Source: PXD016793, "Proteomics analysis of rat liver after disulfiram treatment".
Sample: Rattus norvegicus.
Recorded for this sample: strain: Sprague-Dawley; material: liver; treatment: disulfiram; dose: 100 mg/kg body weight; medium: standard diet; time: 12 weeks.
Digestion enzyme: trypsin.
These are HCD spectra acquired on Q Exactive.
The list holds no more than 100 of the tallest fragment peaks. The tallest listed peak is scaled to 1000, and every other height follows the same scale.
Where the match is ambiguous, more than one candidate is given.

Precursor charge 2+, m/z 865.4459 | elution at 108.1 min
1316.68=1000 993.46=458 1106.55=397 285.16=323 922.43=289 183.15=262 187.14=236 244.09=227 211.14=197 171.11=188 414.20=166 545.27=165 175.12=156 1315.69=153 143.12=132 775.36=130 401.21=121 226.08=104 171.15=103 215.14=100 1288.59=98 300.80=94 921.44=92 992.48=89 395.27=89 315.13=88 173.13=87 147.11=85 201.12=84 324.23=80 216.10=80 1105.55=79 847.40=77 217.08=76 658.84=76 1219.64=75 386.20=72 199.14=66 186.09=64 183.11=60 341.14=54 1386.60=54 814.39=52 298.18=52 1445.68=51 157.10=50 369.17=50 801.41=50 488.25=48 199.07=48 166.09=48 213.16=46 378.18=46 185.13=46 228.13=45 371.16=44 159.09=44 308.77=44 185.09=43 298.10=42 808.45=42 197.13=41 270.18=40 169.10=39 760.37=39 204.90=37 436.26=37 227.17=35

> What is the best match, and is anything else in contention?
VANEPILAFTQ[Deamidated]GSPER
ID confidence: 98%

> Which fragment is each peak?
y_1 = 175.12; y_3 = 401.21; y_4 = 488.25; y_5 = 545.27; y_7 = 775.36; y_8 = 922.43; y_9 = 993.46; y_10 = 1106.55; y_11 = 1219.64; y_12 = 1316.68; y_12^2 = 658.84; b_2 = 171.11; b_3 = 285.16; b_4 = 414.20; a_2 = 143.12; a_4 = 386.20; internal-SP-CO = 157.10; internal-PI-CO = 183.15; internal-SP = 185.09; internal-LA = 185.13; internal-AN = 186.09; internal-PI = 211.14; internal-NE-CO = 216.10; internal-NE-H2O = 226.08; internal-IL = 227.17; internal-NE = 244.09; internal-ANE = 315.13; internal-PIL = 324.23; internal-NEP = 341.14; internal-Q[Deamidated]GSP = 371.16; internal-PILA = 395.27

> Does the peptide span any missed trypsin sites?
No.

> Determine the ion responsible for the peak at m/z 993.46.
m/z 993.46 = y_9; the last 9 residues (AFTQGSPER), charge 1+.